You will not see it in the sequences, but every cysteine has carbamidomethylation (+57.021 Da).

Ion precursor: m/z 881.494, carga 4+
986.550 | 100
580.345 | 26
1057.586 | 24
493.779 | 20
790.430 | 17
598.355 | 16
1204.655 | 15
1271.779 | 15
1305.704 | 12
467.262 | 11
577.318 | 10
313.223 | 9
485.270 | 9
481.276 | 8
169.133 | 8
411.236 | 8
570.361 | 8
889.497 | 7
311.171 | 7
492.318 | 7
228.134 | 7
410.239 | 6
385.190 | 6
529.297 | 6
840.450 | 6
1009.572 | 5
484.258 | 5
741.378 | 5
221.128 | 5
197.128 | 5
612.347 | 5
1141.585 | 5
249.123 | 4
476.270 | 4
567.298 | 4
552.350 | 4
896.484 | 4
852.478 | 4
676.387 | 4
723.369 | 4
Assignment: IGGIGTVPVGR(cit)VETGVLKPGMVVTFAPVNVTTEVK
How sure: 40%
Other candidates: something unlisted, probability 60%
Observed mass: 3521.947 Da
Peak annotations:
986.550 | 100 y_9
580.345 | 26 b_7-H2O
1057.586 | 24 y_10
493.779 | 20 y_9^2
790.430 | 17 y_7
598.355 | 16 b_7
1204.655 | 15 y_11
1271.779 | 15 none
1305.704 | 12 y_12
467.262 | 11 none
577.318 | 10 y_5
313.223 | 9 none
485.270 | 9 y_9-NH3^2
481.276 | 8 b_6-H2O
169.133 | 8 int(VP-CO)
411.236 | 8 int(PVGR(cit))
570.361 | 8 a_7
889.497 | 7 y_8
311.171 | 7 int(PVN)
492.318 | 7 none
228.134 | 7 b_3
410.239 | 6 int(PVNV)
385.190 | 6 int(PGMV)
529.297 | 6 y_10^2
840.450 | 6 none
1009.572 | 5 none
484.258 | 5 int(PGMVV)
741.378 | 5 none
221.128 | 5 int(TF-CO)
197.128 | 5 int(VP)
612.347 | 5 none
1141.585 | 5 none
249.123 | 4 int(TF)
476.270 | 4 y_4
567.298 | 4 none
552.350 | 4 none
896.484 | 4 none
852.478 | 4 none
676.387 | 4 y_6
723.369 | 4 none

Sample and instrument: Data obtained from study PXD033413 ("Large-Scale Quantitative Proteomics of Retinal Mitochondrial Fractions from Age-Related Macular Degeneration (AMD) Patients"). The sample was obtained from Homo sapiens. Conditions of this sample: material: retinal pigment epithelium, organelle-enriched fraction; clinical group: no AMD (Minnesota Grading System stage 1). Cleavage enzyme: trypsin. Acquired on Orbitrap Fusion Lumos.